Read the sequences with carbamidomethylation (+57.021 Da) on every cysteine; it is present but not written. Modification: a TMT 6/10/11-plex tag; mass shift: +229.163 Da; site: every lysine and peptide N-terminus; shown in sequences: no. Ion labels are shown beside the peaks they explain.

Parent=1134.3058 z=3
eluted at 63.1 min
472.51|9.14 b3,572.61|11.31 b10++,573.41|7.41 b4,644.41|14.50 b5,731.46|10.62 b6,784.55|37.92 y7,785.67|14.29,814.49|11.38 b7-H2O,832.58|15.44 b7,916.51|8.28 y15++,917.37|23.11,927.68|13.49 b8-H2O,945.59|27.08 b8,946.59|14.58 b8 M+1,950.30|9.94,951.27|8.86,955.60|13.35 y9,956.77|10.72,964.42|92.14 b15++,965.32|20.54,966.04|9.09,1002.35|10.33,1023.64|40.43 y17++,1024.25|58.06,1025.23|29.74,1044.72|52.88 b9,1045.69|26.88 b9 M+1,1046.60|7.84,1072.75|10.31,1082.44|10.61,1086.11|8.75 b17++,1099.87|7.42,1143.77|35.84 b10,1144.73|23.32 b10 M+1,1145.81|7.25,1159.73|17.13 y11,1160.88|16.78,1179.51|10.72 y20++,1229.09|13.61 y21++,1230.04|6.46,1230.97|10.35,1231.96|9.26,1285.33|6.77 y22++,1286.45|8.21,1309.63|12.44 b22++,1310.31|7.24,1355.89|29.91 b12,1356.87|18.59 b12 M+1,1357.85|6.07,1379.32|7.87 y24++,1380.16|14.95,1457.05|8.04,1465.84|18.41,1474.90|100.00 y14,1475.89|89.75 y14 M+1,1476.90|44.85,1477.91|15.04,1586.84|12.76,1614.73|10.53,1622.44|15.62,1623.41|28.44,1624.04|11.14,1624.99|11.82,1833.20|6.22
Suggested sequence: GGQTASTIVVPDTLKPFAGFGNPTIVAQR
Chance of being right: 0.99
Bonds covered: 15 of 28
Source protein: Uncharacterized protein (PECAL_1P12210, A0A8J2S7S2)
Protein's organism: Pelagomonas calceolata
Observed mass: 3399.896 Da
Residues the ladder does not order: G1-Q3, P11-D12, T13-L14, P16-F17, G19-F20, G21-N22, P23-R29

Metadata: The sample comes from Pelagomonas calceolata. Proteolysis: trypsin. The mass spectrometer used was LTQ Orbitrap Velos, with CID as the fragmentation method. MS2 resolution: low (0.5 m/z tolerance).